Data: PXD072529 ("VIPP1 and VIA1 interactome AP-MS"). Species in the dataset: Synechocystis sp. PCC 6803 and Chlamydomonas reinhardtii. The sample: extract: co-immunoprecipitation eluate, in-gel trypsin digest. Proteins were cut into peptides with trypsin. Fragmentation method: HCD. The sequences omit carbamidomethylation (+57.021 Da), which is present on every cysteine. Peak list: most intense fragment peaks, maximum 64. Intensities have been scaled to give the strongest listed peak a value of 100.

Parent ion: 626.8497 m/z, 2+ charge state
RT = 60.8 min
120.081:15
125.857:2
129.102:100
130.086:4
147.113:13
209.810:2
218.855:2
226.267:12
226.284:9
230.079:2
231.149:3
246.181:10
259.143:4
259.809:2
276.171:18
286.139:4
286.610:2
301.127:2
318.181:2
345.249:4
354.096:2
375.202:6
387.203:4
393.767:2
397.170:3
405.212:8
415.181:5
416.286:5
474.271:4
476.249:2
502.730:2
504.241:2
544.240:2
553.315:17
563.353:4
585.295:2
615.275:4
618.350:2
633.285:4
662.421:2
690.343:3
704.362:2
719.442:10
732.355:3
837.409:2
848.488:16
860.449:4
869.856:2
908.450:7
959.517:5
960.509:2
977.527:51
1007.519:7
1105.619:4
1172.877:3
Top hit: FKEEGVFAVVK (confidence 99%)
Modifications: none | Theoretical neutral mass: 1251.6863 Da | Precursor mass error: -1.2 ppm | Matched intensity: 80% | Backbone bonds with an ion: 10 of 10 | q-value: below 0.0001 | Protein: isoleucine--tRNA ligase (CHLRE_16g651750v5, A8J9F3) | Location: 664-674
Matched peaks: 120.08 is imm. F | 129.10 is y1-H2O | 130.09 is y1-NH3 | 147.11 is y1 | 246.18 is y2 | 259.14 is b2-NH3 | 276.17 is b2 | 286.14 is int EGV | 318.18 is int VFA | 345.25 is y3 | 375.20 is int GVFA | 387.20 is b3-H2O | 405.21 is b3 | 415.18 is int EEGV | 416.29 is y4 | 553.32 is y10++ | 563.35 is y5 | 662.42 is y6 | 690.34 is b6 | 719.44 is y7 | 837.41 is b7 | 848.49 is y8 | 908.45 is b8 | 959.52 is y9-H2O | 960.51 is y9-NH3 | 977.53 is y9 | 1007.52 is b9 | 1105.62 is y10